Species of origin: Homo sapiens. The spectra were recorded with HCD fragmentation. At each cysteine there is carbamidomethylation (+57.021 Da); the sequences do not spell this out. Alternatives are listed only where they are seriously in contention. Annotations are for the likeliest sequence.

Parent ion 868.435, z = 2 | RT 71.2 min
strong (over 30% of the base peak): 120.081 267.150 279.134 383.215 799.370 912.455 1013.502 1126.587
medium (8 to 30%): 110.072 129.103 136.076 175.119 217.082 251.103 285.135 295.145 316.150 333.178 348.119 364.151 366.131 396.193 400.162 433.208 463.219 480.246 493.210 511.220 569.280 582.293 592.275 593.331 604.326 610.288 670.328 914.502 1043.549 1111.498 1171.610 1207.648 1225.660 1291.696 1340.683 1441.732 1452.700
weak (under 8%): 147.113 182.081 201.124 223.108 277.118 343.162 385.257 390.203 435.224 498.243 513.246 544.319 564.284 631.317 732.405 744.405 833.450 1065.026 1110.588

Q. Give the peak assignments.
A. y1 at 175.119; y3 at 383.215; y4 at 498.243; y5 at 569.280; y6 at 670.328; y7 at 799.370; y8 at 912.455; y9 at 1013.502; y10 at 1126.587; y11 at 1225.660; y12 at 1340.683; y13 at 1441.732; b2 at 295.145; b3 at 396.193; b4 at 511.220; b5 at 610.288; y11-H2O at 1207.648; y11-H2O(2+) at 604.326; b4-H2O at 493.210; b5-H2O at 592.275; a2 at 267.150; a5 at 582.293; internal TD at 217.082; internal TDV at 316.150; internal FTD at 364.151; internal FTDV at 463.219; Imm-H at 110.072; Imm-F at 120.081

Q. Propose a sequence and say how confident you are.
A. {"FFTDVITIETADHAR": 0.99}

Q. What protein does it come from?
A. Major vault protein (MVP, Q14764), residues 522 to 536.

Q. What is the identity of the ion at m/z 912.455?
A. The identity of the m/z 912.455 peak is y8: the last 8 residues (IETADHAR), charge 1+.